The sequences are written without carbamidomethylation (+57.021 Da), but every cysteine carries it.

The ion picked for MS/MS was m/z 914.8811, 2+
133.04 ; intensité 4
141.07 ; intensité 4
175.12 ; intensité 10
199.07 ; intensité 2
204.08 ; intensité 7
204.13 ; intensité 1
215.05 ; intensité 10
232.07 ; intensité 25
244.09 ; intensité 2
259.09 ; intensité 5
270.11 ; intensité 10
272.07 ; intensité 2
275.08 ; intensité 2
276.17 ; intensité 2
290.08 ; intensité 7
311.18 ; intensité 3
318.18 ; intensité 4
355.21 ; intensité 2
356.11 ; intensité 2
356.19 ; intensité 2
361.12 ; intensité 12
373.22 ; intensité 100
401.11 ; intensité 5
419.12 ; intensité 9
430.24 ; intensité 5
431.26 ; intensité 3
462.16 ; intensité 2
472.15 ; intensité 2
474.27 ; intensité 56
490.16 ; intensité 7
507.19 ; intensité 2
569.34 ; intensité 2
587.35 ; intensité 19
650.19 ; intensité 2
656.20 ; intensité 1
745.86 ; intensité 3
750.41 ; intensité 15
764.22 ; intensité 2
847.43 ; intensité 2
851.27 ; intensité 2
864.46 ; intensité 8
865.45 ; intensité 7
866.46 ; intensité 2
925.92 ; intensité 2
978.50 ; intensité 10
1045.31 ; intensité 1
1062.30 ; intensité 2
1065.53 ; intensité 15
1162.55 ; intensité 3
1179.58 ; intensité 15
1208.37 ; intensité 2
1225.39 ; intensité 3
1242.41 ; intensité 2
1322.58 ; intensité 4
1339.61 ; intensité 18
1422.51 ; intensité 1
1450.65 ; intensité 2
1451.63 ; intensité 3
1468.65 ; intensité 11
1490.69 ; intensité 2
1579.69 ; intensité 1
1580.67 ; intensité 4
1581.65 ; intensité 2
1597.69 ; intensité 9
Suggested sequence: ACEECNSNNYLTPTR (prob. 0.99)
PTMs: only the fixed ones
Intensity explained: 84%
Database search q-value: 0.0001
Protein match: VSP with INR (GL50803_0014586, A0A644F893)
Protein positions: 359-373
Peak annotations: 175.12: y(1); 276.17: y(2); 373.22: y(3); 474.27: y(4); 587.35: y(5); 750.41: y(6); 864.46: y(7); 978.50: y(8); 1065.53: y(9); 1179.58: y(10); 1339.61: y(11); 1468.65: y(12); 1597.69: y(13); 232.07: b(2); 361.12: b(3); 490.16: b(4); 650.19: b(5); 851.27: b(7); 1242.41: b(10); 355.21: y(3)-H2O; 356.19: y(3)-NH3; 569.34: y(5)-H2O; 847.43: y(7)-NH3; 1162.55: y(10)-NH3; 1322.58: y(11)-NH3; 1451.63: y(12)-NH3; 1579.69: y(13)-H2O; 1580.67: y(13)-NH3; 472.15: b(4)-H2O; 1225.39: b(10)-NH3; 204.08: a(2); 462.16: a(4); 259.09: int. EE; 272.07: int. CE-H2O; 275.08: int. CN; 290.08: int. CE; 401.11: int. CEE-H2O; 419.12: int. CEE; 133.04: imm C(cam)

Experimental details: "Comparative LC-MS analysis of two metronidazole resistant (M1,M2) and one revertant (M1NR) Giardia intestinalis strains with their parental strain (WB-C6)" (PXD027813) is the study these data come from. Sample organism: Giardia lamblia ATCC 50803. The sample: material: trophozoite cells; medium: TYI-S-33; strain: WB-C6; genotype: parental, metronidazole sensitive. The protease used was trypsin. Data were collected with HCD fragmentation on Q Exactive Plus.